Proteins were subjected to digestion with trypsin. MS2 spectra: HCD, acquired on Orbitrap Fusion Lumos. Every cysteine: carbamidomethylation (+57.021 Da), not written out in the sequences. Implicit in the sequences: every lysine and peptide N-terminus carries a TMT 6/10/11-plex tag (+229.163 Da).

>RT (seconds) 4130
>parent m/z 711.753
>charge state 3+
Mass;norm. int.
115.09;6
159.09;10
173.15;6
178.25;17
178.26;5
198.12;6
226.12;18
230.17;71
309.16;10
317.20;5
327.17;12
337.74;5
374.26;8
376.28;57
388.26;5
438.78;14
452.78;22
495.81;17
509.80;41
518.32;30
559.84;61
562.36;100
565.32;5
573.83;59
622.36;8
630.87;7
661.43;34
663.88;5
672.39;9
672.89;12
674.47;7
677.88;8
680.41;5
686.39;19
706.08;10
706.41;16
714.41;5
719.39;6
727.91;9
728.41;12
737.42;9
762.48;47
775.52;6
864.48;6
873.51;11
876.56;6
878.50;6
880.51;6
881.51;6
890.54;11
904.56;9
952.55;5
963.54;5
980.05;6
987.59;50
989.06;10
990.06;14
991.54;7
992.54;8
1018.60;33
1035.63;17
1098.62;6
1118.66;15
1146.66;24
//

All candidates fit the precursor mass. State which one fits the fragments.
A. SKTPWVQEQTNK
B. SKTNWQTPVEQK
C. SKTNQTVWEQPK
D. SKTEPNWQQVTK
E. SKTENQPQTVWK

Select E (SKTENQPQTVWK). Ion types: b and y; matched: 6 for A, 6 for B, 8 for C, 10 for D and 19 for E.

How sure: very strong
Interpreted peaks:
159.09	W immonium
198.12	internal-QP-CO
226.12	internal-QP
230.17	whole tag
309.16	internal-PQT-H2O
317.20	b1+
327.17	internal-PQT
337.74	b2++
376.28	y1+
388.26	b3++
452.78	b4++
509.80	b5++
562.36	y2+
565.32	b6-NH3++
573.83	b6++
622.36	b7++
661.43	y3+
674.47	b2+
677.88	b8-NH3++
686.39	b8++
706.08	prec-NH3+++
706.41	prec-NH3+++ isotope
727.91	b9-H2O++
728.41	b9-NH3++
762.48	y4+
775.52	b3+
873.51	y5-NH3+
876.56	a4+
890.54	y5+
904.56	b4+
987.59	y6+
1018.60	b5+
1098.62	y7-NH3+
1118.66	a6+
1146.66	b6+